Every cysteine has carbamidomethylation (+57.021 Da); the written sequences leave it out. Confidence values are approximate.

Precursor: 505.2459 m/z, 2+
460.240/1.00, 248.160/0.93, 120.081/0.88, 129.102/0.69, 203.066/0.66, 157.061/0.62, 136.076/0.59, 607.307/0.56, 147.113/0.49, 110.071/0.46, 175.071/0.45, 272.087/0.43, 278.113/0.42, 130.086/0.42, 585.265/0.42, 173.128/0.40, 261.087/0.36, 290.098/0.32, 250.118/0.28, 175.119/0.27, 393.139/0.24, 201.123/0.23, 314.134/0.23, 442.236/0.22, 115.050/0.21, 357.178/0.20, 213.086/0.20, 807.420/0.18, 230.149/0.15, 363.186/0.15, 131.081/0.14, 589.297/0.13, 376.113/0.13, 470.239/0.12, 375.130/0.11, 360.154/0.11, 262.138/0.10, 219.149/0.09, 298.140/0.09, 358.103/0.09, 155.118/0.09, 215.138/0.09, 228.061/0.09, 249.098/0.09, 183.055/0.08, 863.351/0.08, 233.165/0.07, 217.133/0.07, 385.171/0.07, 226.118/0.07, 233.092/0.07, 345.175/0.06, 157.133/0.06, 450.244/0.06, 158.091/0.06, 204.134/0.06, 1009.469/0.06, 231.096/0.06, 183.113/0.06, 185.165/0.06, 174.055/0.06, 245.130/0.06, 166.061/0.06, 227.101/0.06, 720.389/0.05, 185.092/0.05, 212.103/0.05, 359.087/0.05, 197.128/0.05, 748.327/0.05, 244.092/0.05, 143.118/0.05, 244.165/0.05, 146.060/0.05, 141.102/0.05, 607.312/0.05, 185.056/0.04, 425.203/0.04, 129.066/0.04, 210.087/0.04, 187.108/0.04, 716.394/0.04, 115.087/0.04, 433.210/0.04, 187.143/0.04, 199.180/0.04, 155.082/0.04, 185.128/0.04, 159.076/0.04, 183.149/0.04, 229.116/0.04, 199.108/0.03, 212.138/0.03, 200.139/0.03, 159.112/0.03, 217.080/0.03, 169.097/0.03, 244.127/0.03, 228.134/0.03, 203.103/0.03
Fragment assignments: {"y1+ +K": 147.113, "y2+ +T": 248.160, "y3+ +D": 363.186, "y4+ +P": 460.240, "y5+ +F": 607.307, "y6+ +L": 720.389, "y7+ +S": 807.420, "b2+ +SD": 203.066, "b3+ +S": 290.098, "y1-H2O+": 129.102, "y1-NH3+": 130.086, "y2-H2O+": 230.149, "y3-H2O+": 345.175, "y5-H2O+": 589.297, "b2-H2O+": 185.056, "b3-H2O+": 272.087, "b4-H2O+": 385.171, "a2+": 175.071, "internal SL-CO": 173.128, "internal SL-H2O": 183.113, "internal PD-CO": 185.092, "internal SL": 201.123, "internal PD": 213.086, "internal DT": 217.080, "internal FP-CO": 217.133, "internal FP": 245.130, "internal PDT": 314.134, "internal FPD": 360.154, "immonium F": 120.081}
What it could be:
  SDSLFPDTK (almost certain)
Modifications: none; Chemical formula: C44H68N10O17; Calculated monoisotopic mass: 1008.4764 Da; Share of listed intensity explained: 54%; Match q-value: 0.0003; Residues the ladder does not order: S1-D2

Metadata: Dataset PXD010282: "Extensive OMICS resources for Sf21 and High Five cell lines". Species in the dataset: Spodoptera frugiperda and Trichoplusia ni. Recorded for this sample: strain: Sf21; material: cells; extract: tryptic peptides, high pH reversed-phase prefractionated; method: MaxQuant Andromeda peak list, HCD FTMS. The proteins underwent trypsin digestion. Where isotope peaks gave a fragment's charge, it was converted to its singly charged m/z.